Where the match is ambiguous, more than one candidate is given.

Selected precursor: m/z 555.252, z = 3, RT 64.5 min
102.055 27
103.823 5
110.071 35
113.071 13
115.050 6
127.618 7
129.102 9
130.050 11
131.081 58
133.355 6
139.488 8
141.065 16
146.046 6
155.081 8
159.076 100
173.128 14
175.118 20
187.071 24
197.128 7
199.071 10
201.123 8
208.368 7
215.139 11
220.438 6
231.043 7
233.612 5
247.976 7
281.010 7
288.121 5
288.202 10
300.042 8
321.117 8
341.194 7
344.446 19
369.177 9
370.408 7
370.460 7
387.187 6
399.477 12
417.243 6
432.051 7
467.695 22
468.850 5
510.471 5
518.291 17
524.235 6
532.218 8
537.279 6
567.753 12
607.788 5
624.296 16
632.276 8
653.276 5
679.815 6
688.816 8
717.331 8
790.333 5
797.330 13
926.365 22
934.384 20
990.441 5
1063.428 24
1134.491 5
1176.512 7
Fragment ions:
159.076	b2
131.081	a2
110.071	immonium H
102.055	immonium E
1063.428	y6
187.071	int GE
926.365	y5
175.118	y1
518.291	y4
141.065	b2-H2O
173.128	int LS-CO
288.202	y2
632.276	y8 2+
201.123	int LS
532.218	y6 2+
688.816	y9 2+
1176.512	y7
679.815	y9-H2O 2+
387.187	int GELS
417.243	y3
288.121	b3
Best match: TGELSIHC[Glutathione]TELR
Match probability: 90%
Next best: -
Bonds covered: 10 of 11
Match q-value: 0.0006
Neutral mass: 1662.734 Da
Residues the ladder does not order: T1-G2

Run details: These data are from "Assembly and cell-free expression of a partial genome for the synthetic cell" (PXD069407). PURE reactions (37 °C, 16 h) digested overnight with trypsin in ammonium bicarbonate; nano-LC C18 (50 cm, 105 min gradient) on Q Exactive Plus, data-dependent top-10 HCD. Sample conditions: material: cell-free expression reaction (PURE system); time: 16 h at 37 °C; extract: tryptic digest. Digestion protease: trypsin.